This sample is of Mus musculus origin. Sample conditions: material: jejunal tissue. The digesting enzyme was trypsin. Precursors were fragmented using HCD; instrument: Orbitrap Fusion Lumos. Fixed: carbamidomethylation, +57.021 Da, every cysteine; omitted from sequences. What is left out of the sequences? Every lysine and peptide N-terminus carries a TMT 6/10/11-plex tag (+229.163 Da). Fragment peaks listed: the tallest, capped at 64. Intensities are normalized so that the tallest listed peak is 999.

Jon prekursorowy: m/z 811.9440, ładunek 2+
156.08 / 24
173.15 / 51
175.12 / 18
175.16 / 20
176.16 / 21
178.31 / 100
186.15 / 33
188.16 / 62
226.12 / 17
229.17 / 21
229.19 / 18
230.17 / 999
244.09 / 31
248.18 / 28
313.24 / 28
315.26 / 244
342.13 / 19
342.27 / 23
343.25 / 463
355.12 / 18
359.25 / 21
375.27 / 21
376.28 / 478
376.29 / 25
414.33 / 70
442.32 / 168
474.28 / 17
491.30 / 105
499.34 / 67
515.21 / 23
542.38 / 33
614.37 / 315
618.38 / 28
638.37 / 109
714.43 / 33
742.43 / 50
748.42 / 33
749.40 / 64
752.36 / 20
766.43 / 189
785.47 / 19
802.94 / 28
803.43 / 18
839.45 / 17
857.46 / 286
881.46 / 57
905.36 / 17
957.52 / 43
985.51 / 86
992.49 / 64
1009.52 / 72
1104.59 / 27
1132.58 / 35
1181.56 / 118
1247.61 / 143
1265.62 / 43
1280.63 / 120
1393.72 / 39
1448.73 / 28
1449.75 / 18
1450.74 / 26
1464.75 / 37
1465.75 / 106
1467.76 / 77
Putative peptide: LVGDQDQFDK, probability 99%
Chemical formula: C66[13C]8H117N15[15N]2O23 | Calculated monoisotopic mass: 1621.8717 Da | Mass error: +1.1 ppm | Share of listed intensity explained: 81% | Backbone bonds with an ion: 9 of 9 | Source protein: Aminopeptidase B (Rnpep, Q8VCT3) | Peptide ends: one end was not made by the enzyme | Order taken from the database: none
Ion assignments:
| m/z | ion |
|---|---|
| 376.28 | y1+ |
| 491.30 | y2+ |
| 638.37 | y3+ |
| 766.43 | y4+ |
| 881.46 | y5+ |
| 1009.52 | y6+ |
| 1181.56 | y8+ |
| 1280.63 | y9+ |
| 343.25 | b1+ |
| 442.32 | b2+ |
| 499.34 | b3+ |
| 614.37 | b4+ |
| 742.43 | b5+ |
| 857.46 | b6+ |
| 985.51 | b7+ |
| 1132.58 | b8+ |
| 1247.61 | b9+ |
| 359.25 | y1-NH3+ |
| 474.28 | y2-NH3+ |
| 748.42 | y4-H2O+ |
| 749.40 | y4-NH3+ |
| 992.49 | y6-NH3+ |
| 839.45 | b6-H2O+ |
| 315.26 | a1+ |
| 414.33 | a2+ |
| 714.43 | a5+ |
| 957.52 | a7+ |
| 1104.59 | a8+ |
| 802.94 | parent-H2O++ |
| 803.43 | parent-NH3++ |
| 244.09 | internal DQ |
| 230.17 | whole tag |